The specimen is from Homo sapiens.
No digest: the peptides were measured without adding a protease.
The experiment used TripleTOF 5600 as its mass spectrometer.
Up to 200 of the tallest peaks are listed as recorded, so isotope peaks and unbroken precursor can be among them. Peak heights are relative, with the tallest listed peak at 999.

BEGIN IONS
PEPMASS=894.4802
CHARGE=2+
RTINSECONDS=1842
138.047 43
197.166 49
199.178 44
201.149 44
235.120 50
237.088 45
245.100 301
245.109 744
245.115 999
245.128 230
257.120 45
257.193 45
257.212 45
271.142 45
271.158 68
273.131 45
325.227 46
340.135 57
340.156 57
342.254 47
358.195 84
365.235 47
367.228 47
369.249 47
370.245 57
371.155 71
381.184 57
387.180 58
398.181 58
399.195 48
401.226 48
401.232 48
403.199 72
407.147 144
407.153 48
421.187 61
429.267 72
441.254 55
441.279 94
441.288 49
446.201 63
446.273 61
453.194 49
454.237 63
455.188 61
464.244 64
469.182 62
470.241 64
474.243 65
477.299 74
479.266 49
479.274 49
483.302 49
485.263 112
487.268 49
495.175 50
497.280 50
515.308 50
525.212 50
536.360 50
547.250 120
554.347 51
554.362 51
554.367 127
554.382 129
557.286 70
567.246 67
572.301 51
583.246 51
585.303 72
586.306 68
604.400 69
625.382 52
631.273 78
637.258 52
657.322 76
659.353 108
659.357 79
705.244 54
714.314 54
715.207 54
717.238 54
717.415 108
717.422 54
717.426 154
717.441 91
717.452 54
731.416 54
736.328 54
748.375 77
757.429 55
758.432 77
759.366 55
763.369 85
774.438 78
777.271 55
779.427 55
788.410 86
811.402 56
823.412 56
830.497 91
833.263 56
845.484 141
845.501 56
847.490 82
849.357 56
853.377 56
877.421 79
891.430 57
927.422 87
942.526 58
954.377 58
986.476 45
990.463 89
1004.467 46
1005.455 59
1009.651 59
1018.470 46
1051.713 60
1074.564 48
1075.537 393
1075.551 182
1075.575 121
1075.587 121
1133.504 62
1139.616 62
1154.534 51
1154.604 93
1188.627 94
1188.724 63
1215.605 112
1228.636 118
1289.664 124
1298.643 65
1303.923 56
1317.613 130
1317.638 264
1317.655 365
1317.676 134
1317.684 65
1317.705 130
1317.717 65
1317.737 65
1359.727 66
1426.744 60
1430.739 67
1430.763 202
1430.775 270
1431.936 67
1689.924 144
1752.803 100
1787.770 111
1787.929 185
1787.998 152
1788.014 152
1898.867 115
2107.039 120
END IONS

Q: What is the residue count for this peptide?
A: 16 residues in total.

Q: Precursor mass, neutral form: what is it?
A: 1786.946 Da, i.e. (m/z − 1.00728) × 2.

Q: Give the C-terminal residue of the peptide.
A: Glutamate, E.

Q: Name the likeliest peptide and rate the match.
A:
#1 IAQKIYGADDIELLPE (very strong, 99%)

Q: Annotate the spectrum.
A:
ion	m/z
y2	245.12
y3	358.20
internal-QKI	370.25
internal-YGAD	407.15
b4	441.28
b5-H2O	536.36
b5	554.37
b12 2+	659.35
b6	717.43
b7-NH3	757.43
b7	774.44
b8	845.48
b9-H2O	942.53
b10	1075.54
b11	1188.63
a12	1289.66
b12	1317.68
b13	1430.76
precursor	1787.93

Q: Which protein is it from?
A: C-1-tetrahydrofolate synthase, cytoplasmic (MTHFD1, P11586), residues 829 to 844.

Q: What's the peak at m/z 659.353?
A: The signal at m/z 659.353 corresponds to b12 2+, namely the first 12 residues (IAQKIYGADDIE), charge 2+.

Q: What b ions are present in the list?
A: b4, b5, b6, b7, b8, b10, b11, b12 and b13.

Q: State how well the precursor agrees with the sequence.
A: The theoretical m/z is 894.4749, which gives an error of +5.9 ppm.